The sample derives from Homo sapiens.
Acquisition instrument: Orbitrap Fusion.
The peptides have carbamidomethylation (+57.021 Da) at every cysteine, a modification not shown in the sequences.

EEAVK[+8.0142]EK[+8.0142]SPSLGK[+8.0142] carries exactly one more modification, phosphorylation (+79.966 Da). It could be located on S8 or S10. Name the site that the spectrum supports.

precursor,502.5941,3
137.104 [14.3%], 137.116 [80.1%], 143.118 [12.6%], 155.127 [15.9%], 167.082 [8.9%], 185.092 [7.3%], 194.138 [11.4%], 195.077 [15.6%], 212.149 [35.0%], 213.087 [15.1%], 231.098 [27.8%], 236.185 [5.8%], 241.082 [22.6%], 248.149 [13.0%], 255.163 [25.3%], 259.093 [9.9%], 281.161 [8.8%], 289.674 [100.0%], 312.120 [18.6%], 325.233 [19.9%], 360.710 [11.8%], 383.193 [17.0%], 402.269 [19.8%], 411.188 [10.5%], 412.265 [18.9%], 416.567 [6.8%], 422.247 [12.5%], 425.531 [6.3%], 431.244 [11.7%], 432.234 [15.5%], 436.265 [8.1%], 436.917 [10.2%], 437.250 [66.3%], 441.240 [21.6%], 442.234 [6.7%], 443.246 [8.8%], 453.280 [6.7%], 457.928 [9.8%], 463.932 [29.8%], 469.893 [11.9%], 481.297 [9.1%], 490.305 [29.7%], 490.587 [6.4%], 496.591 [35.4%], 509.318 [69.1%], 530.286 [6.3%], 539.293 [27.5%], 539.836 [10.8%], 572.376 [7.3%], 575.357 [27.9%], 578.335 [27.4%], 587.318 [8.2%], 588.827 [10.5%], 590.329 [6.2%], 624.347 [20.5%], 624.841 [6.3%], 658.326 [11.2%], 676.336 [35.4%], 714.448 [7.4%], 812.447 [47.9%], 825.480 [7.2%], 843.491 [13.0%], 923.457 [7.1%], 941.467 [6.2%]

The site of modification is S8; the peptide is EEAVK[+8.0142]EK[+8.0142]S[+79.9663]PSLGK[+8.0142]. The site that agrees with y5 2+ at 255.163, y4 at 412.265 and y5 at 509.318 is S8 and not S10.

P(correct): 0.99
Annotated peaks: {"y1-H2O": 137.116, "y1": 155.127, "int(PS-H2O)": 167.082, "int(PS)": 185.092, "y2-H2O": 194.138, "y2": 212.149, "a2": 231.098, "int(VK[+8.0142])": 236.185, "b2-H2O": 241.082, "y5 2+": 255.163, "b2": 259.093, "y6-H3PO4 2+": 289.674, "b3-H2O": 312.120, "y3": 325.233, "int(K[+8.0142]EK[+8.0142])": 402.269, "b4-H2O": 411.188, "y4": 412.265, "y11 3+": 416.567, "y8-H3PO4 2+": 422.247, "int(EAVK[+8.0142])": 436.265, "y9-H3PO4 2+": 490.305, "parent-H2O 3+": 496.591, "y5": 509.318, "y9-H2O 2+": 530.286, "y9 2+": 539.293, "y10-H3PO4 2+": 539.836, "y11-H3PO4 2+": 575.357, "y6-H3PO4": 578.335, "y10 2+": 588.827, "y11 2+": 624.347, "y11 2+ 13C": 624.841, "y7-H3PO4": 714.448, "y8-H3PO4": 843.491, "y8-H2O": 923.457, "y8": 941.467}